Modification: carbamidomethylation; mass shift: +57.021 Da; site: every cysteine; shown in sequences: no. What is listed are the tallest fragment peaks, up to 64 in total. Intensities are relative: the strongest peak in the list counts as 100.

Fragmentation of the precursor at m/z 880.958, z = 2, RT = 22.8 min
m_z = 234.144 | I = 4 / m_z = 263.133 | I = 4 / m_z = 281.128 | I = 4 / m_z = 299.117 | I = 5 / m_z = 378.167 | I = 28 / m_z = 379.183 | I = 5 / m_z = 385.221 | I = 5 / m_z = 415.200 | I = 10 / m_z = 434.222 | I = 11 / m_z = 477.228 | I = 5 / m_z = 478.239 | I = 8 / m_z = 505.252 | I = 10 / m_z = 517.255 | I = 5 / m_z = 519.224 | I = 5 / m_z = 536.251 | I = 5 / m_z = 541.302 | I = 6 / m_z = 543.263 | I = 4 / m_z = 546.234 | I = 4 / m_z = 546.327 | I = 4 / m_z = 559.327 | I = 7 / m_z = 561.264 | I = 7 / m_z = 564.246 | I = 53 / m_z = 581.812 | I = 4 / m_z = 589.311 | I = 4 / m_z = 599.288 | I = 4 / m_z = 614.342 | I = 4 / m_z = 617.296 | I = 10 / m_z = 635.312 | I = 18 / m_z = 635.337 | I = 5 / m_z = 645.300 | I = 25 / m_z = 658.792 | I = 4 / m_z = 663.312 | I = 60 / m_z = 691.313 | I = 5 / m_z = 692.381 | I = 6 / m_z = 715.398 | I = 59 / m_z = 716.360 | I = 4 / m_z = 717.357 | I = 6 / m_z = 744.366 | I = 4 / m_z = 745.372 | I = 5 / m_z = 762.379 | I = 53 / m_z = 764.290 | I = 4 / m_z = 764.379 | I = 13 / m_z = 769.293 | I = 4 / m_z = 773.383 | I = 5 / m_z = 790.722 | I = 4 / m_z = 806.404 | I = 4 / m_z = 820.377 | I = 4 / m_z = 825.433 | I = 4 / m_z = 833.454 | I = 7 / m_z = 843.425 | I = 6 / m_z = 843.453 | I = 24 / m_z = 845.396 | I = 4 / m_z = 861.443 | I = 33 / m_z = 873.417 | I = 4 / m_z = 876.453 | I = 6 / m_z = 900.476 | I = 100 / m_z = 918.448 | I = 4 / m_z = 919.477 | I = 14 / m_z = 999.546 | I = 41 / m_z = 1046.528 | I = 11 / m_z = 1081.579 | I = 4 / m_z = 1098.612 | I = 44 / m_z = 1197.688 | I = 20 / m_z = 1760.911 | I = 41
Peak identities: 234.144 = y2, 434.222 = y4, 505.252 = y5, 715.398 = y7, 843.453 = y8, 900.476 = y9, 999.546 = y10, 1098.612 = y11, 1197.688 = y12, 692.381 = y13++, 378.167 = b3, 564.246 = b4, 663.312 = b5, 762.379 = b6, 861.443 = b7, 1046.528 = b9, 825.433 = y8-H2O, 1081.579 = y11-NH3, 541.302 = y11-NH3++, 546.234 = b4-H2O, 645.300 = b5-H2O, 744.366 = b6-H2O, 536.251 = a4, 635.312 = a5, 833.454 = a7, 1760.911 = parent, 385.221 = internal WVV, 415.200 = internal EWV
Possible identities:
1) TFEWVVVGQPLAEASK [secure]
Modified residues: none
Molecular formula: C82H125N19O24
Cleavages seen: 10 of 15
Protein match: Citrate transporter (Amuc_0766, B2UQ66)

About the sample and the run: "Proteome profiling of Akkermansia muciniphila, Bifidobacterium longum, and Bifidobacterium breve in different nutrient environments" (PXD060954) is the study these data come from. The specimen is from Akkermansia muciniphila ATCC BAA-835. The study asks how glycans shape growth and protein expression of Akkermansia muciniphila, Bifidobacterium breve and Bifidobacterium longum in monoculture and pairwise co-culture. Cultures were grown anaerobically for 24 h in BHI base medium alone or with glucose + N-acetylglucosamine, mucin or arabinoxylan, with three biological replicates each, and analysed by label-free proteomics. Cell pellets lysed in 8 M urea, reduced, FASP alkylation and trypsin digestion, C18 ZipTip desalting; nanoElute C18 (25 cm Aurora) separation on a timsTOF Pro in positive DDA-PASEF mode; spectral counting (NSAF) quantification. Experimental condition: strain: ATCC BAA-835; treatment: monoculture; medium: BHI base medium; material: cell pellet; time: 24 h. For digestion, trypsin was used. The instrument used was timsTOF Pro.